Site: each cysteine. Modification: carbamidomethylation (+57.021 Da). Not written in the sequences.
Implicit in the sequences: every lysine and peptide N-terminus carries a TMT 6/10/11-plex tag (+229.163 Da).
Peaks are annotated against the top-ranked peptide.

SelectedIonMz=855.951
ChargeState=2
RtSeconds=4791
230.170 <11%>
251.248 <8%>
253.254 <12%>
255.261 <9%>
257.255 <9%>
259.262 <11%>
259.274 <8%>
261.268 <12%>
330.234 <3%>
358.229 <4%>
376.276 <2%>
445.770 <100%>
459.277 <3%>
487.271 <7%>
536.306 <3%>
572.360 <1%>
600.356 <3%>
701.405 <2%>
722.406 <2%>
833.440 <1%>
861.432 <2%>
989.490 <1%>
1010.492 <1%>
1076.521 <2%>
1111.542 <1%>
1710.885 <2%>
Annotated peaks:
376.28 → y1
536.31 → y2
722.41 → y4
1010.49 → y6
1111.54 → y7
358.23 → b1
487.27 → b2
600.36 → b3
701.41 → b4
861.43 → b5
989.49 → b6
1076.52 → b7
833.44 → y5-NH3
330.23 → a1
459.28 → a2
572.36 → a3
1710.89 → precursor
230.17 → intact tag
First choice: QEITCQSVCK
How sure: 99%
PTMs: only the fixed ones
Formula: C65[13C]8H125N17[15N]2O23S2
Intensity explained: 23%
Protein: Transmembrane 9 superfamily member (MGAL_10B041230, A0A8B6CSF5)
Location: 103-112

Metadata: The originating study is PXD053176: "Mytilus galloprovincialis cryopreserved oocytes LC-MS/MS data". The material is from Mytilus galloprovincialis. Sample details: material: oocytes; multiplexed conditions: seawater control, DMSO 1.5 M, ethylene glycol 1.5 M, each cryoprotectant with flash freezing or monitored slow freezing; fraction: 4. Proteolysis was carried out with trypsin. Mass spectrometer used: LTQ Orbitrap Elite.